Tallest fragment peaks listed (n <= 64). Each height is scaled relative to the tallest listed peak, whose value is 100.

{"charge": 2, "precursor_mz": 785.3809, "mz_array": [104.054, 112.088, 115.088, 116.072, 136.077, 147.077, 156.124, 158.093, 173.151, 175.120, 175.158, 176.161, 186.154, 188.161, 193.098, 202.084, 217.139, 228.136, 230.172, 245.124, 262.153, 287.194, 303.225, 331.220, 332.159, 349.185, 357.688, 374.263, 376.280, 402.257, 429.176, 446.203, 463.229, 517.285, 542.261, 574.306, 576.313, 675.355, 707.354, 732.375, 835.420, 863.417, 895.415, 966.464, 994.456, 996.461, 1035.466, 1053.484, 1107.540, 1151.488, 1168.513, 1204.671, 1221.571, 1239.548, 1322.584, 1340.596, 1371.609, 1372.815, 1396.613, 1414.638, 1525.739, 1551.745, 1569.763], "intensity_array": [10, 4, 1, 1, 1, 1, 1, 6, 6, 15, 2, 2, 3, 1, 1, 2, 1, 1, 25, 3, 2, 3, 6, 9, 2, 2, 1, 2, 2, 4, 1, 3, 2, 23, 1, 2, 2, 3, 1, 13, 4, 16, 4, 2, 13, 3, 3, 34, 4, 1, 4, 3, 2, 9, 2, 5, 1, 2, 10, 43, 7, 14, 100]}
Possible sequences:
#1 [TMT6plex]-TADGTGMMINSSR | 99%
Chemical formula: C59[13C]4H109N18[15N]O23S2 | Error: -1.1 ppm | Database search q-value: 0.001 | Source protein: Orotidine 5'-phosphate decarboxylase (pyrF, Q0K6Y9) | Protein's organism: Cupriavidus necator | Neutral mass: 1568.747 Da | Stretches of unproven order: none
Assignments: precursor (1569.763), y10 (1053.484), cleaved tag (230.172), b3 (517.285), b7 (863.417), y1 (175.120), b8 (994.456), b6 (732.375), immonium M (104.054), y12 (1239.548), b1 (331.220), a1 (303.225), y1-NH3 (158.093), immonium R-NH3 (112.088), b2 (402.257), y11 (1168.513), a7 (835.420), b9 (1107.540), y8 (895.415), y10-H2O (1035.466), y4-NH3 (446.203), y9 (996.461), y2-NH3 (245.124), b5 (675.355), y4 (463.229), internal NS (202.084), y3 (349.185), y2 (262.153), y3-NH3 (332.159), b4 (574.306), y5 (576.313), a8 (966.464), a2 (374.263), internal IN (228.136), y6 (707.354), y11-NH3 (1151.488)

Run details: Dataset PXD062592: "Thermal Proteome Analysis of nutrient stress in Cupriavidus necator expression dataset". The biological material was derived from Cupriavidus necator H16. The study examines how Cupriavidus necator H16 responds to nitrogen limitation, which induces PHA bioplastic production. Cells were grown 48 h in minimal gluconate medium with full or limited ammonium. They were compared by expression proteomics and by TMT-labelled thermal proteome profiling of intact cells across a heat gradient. The sample: strain: H16; material: cells. The digesting enzyme was trypsin. Instrument of acquisition: Q Exactive. Processing: isotope clusters collapsed and converted to charge 1; other peaks left as measured.